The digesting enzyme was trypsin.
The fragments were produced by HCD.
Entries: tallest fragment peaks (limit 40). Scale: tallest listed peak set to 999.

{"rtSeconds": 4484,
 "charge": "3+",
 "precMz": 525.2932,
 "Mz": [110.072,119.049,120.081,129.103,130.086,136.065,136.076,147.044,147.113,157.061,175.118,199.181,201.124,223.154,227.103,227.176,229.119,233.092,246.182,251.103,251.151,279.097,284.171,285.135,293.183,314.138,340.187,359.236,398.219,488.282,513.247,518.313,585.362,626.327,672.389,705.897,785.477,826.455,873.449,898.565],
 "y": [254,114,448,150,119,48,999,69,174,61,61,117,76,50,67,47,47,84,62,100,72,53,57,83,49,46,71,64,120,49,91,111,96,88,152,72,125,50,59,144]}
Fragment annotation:
147.113,y1+ +K
246.182,y2+ +V
585.362,y5+ +PEL
293.183,y5++
672.389,y6+ +S
785.477,y7+ +I
898.565,y8+ +L
518.313,y9++ +H
705.897,y12++ +DIF
279.097,b2+ +YD
129.103,y1-H2O+
130.086,y1-NH3+
251.103,a2+
199.181,int LI-CO
201.124,int IS
223.154,int HL-CO
227.103,int PE
227.176,int LI
229.119,int DI
251.151,int HL
285.135,int FH
340.187,int PEL
398.219,int IFH
513.247,int DIFH
110.072,imm(H)
120.081,imm(F)
136.076,imm(Y)
Rank 1: YDIFHLISPELVK
Est. probability: 99%
Alternative assignments: n/a
Molecular formula: C76H116N16O20
Monoisotopic mass: 1572.8552 Da
Precursor error: +1.6 ppm
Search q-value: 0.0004
Observed mass: 1572.858 Da
Stretches of unproven order: I3-F4, P9-L11